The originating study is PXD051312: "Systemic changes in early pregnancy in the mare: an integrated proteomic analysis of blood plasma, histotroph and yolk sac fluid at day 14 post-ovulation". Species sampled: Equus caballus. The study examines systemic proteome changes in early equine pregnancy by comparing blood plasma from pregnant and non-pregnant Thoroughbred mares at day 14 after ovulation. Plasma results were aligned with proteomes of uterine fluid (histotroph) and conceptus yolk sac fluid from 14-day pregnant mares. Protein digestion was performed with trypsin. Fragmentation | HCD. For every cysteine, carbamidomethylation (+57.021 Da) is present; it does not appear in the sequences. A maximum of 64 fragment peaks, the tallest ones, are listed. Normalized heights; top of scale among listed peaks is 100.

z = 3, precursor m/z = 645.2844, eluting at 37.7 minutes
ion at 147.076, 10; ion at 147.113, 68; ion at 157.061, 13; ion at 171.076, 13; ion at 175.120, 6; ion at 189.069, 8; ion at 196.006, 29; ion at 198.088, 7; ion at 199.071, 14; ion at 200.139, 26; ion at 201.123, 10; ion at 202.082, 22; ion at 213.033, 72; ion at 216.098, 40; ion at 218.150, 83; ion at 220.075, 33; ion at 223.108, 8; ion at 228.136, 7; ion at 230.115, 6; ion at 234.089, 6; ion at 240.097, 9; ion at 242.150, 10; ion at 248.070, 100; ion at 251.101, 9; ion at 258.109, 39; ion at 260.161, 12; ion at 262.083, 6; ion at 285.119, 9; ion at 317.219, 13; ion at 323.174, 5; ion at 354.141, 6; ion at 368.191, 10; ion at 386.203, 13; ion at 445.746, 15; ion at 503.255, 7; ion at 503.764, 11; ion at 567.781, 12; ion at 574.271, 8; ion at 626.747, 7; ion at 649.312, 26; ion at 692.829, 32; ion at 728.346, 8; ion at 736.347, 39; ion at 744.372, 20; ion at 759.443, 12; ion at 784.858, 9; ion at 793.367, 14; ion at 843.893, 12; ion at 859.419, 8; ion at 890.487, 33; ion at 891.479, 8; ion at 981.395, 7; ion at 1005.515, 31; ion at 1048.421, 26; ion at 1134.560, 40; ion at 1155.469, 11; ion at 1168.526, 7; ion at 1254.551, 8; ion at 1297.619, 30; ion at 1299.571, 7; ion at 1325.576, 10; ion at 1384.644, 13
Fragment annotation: 147.113 is y1+, 218.150 is y2+, 317.219 is y3+, 759.443 is y8+, 890.487 is y9+, 445.746 is y9++, 1005.515 is y10+, 503.255 is y10++, 1134.560 is y11+, 567.781 is y11++, 1297.619 is y12+, 649.312 is y12++, 1384.644 is y13+, 692.829 is y13++, 736.347 is y14++, 793.367 is y15++, 843.893 is y16++, 248.070 is b2+, 200.139 is y2-H2O+, 201.123 is y2-NH3+, 784.858 is y15-NH3++, 220.075 is a2+, 189.069 is int(MG), 198.088 is int(TN-H2O), 202.082 is int(NS), 216.098 is int(TN), 223.108 is int(SY-CO), 230.115 is int(SAA), 234.089 is int(CT-CO), 242.150 is int(AAV), 251.101 is int(SY), 262.083 is int(CT)
Sequence: SCTNSSYEDMGRSAAVAK
Estimated probability: 99%
Close rivals: nothing close
Modifications: only the fixed ones
Elemental formula: C76H124N24O31S2
Calculated mass: 1932.8306 Da
Mass error: +0.4 ppm
Intensity explained: 65%
Cleavages seen: 12 of 17
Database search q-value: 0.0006
Protein match: Aconitate hydratase, mitochondrial (ACO2, A0A9L0RDF4)
Order not shown by the fragments: S1-C2, G11-A15